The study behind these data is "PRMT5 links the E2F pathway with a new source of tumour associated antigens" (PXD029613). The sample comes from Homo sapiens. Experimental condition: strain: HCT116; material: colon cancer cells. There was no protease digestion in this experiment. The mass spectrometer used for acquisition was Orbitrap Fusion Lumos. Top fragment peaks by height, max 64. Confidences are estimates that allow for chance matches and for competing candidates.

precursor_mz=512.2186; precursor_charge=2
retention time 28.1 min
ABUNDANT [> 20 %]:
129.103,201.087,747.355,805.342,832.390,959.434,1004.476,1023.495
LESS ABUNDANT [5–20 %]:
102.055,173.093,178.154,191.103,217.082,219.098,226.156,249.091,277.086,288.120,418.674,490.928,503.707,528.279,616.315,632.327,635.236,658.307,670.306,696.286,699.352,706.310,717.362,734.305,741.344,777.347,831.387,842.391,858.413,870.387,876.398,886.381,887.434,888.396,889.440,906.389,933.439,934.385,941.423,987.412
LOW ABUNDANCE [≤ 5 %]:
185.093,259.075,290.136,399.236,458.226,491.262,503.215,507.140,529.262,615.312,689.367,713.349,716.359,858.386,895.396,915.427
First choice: M(ox)EDDKVAEA, probability 0.99
Modifications: oxidation on M1; Molecular formula: C40H66N10O19S; Intensity explained: 33%; Cleavages seen: 8 of 8; Source protein: Sister chromatid cohesion protein PDS5 homolog A (PDS5A, Q29RF7); Location: 689-697; Protein's organism: Homo sapiens; Neutral mass: 1022.423 Da; Order not shown by the fragments: none
Ion assignments:
102.055	imm. E
201.087	y2-H2O
219.098	y2
249.091	a2
259.075	b2-H2O
277.086	b2
290.136	y3
458.226	internal DDKV
503.215	precursor-H2O++
503.707	precursor-NH3++
507.140	b4
632.327	y6
635.236	b5
670.306	b6-CH4SO
706.310	a6
734.305	b6
741.344	b7-CH4SO
747.355	y7
777.347	a7
805.342	b7
858.386	y8-H2O
870.387	b8-CH4SO
876.398	y8
906.389	a8
934.385	b8